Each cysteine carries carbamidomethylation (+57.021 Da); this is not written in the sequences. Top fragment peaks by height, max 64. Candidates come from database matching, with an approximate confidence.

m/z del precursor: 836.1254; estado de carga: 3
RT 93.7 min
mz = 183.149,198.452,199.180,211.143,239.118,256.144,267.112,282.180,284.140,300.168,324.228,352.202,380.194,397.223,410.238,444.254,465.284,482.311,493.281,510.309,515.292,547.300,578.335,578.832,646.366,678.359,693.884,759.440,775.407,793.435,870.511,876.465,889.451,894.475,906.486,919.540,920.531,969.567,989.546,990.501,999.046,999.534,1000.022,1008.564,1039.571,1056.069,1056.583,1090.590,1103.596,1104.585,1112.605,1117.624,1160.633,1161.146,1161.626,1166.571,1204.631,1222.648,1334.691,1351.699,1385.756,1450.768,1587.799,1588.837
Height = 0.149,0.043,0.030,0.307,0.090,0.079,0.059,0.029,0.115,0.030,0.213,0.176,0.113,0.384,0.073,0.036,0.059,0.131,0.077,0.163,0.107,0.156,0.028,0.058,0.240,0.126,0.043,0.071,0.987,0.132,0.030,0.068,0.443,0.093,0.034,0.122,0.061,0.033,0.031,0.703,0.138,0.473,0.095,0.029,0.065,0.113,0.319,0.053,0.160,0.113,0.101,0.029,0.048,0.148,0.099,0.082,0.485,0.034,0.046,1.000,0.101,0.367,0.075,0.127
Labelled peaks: 183.149 int PL-CO; 211.143 int PL; 256.144 a2; 282.180 int PLA; 284.140 b2; 324.228 int PLL; 397.223 b3; 410.238 int PLAQ; 444.254 y4; 482.311 a4; 510.309 b4; 515.292 y5; 547.300 int PLAQH; 578.335 b10²⁺; 646.366 int PLAQHV; 678.359 y6; 693.884 b12-NH3²⁺; 775.407 y7; 889.451 y8; 906.486 b16-NH3²⁺; 919.540 b8; 990.501 y9; 1039.571 b9-NH3; 1103.596 y10; 1160.633 b20²⁺; 1204.631 y11; 1351.699 y12; 1385.756 b12-H2O; 1450.768 y13
Peptide: WPLLPLAQHVFTLTNPYATRPA
Probability: 99%
Mass error: +0.4 ppm; Share of listed intensity explained: 67%; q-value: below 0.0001; Organism: Sordaria macrospora; Measured neutral mass: 2505.354 Da

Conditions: Sample origin: Sordaria macrospora. Conditions of this sample: strain: R19027 (wild type); genotype: wild type; genome: PRJNA391581; material: mycelium; time: 7 days; medium: BMM liquid medium; method: trypsin digestion, pH 8. Proteolysis was carried out with trypsin.